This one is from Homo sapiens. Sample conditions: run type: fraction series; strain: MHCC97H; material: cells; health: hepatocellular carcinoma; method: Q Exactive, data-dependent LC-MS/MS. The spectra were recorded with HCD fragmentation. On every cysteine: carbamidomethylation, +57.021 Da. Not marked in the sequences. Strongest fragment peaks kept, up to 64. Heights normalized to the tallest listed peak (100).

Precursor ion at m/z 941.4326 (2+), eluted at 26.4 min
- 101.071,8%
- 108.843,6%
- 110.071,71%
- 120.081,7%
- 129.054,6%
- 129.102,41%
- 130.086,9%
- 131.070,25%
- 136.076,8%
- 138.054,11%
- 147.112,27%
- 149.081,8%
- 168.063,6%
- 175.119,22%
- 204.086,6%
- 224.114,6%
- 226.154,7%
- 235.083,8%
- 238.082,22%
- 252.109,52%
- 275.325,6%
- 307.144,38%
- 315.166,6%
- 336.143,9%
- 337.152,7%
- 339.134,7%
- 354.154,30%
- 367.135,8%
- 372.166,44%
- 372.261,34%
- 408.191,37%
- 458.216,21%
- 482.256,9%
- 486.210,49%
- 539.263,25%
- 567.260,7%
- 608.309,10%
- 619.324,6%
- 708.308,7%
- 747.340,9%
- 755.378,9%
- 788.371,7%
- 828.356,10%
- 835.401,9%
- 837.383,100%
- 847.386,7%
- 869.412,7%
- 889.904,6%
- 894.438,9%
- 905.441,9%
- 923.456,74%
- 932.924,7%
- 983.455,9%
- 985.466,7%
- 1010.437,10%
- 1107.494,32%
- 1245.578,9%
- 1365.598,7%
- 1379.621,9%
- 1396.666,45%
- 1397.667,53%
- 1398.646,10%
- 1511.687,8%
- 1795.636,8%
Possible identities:
#1 FSHNPNTTNNFSLTCK	near certain, 99%
Modified residues: only the fixed ones | Mass error: +1.6 ppm | Matched intensity: 45% | Cleavages seen: 9 of 15 | Organism: Homo sapiens | Residues the ladder does not order: F1-H3, P5-T8, S12-L13
Marked peaks: H immonium (110.071), y12 isotope (1397.667), b4 (486.210), y12 (1396.666), b3 (372.166), y1-H2O (129.102), y2 (307.144), y3 (408.191), b3-H2O (354.154), y1 (147.112), a4 (458.216), y5 (608.309), y8 (983.455), y1-NH3 (130.086), y6 (755.378), y12-NH3 (1379.621), y13-NH3^2 (747.340), F immonium (120.081), parent-NH3^2 (932.924), b14^2 (788.371), y7 (869.412)